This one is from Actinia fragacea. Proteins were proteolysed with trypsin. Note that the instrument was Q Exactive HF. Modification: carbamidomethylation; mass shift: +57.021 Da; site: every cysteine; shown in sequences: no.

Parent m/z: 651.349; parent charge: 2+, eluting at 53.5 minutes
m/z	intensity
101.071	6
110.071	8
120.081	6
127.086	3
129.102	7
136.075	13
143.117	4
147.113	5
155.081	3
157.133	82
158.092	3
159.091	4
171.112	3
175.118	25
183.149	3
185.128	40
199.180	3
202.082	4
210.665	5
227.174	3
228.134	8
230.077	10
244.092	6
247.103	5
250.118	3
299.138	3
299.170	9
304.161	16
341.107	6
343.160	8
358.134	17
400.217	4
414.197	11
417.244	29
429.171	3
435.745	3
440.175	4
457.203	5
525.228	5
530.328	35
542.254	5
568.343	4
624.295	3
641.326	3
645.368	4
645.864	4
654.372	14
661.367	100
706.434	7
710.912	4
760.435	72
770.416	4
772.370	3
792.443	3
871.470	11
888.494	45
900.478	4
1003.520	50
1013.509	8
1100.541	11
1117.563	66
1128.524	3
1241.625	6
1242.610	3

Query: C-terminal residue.
R, that is, arginine.

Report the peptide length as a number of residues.
The peptide is 11 residues long.

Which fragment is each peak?
mz,ion
101.07,imm(Q)
157.13,a2
158.09,y1-NH3
175.12,y1
185.13,b2
199.18,int(LL-CO)
202.08,int(ND-CO)
227.17,int(LL)
228.13,int(LN)
230.08,int(ND)
244.09,int(DQ)
299.17,b3
304.16,y2
343.16,int(LND)
358.13,int(NDQ)
400.22,y3-NH3
414.20,b4
417.24,y3
435.75,y7-H2O++
457.20,int(NDQV)
525.23,b5-NH3
530.33,y4
542.25,b5
624.30,b6-NH3
641.33,b6
661.37,y5
760.44,y6
772.37,b7
871.47,y7-NH3
888.49,y7
1003.52,y8
1100.54,y9-NH3
1117.56,y9

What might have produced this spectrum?
ALNDQVMLLER (confidence 99%)

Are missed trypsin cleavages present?
No.

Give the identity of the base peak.
m/z: 661.367 | Ion: y5 | Description: the last 5 residues (MLLER), charge 1+

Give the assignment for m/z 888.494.
m/z 888.494 is assigned as y7, that is, the last 7 residues (QVMLLER), charge 1+.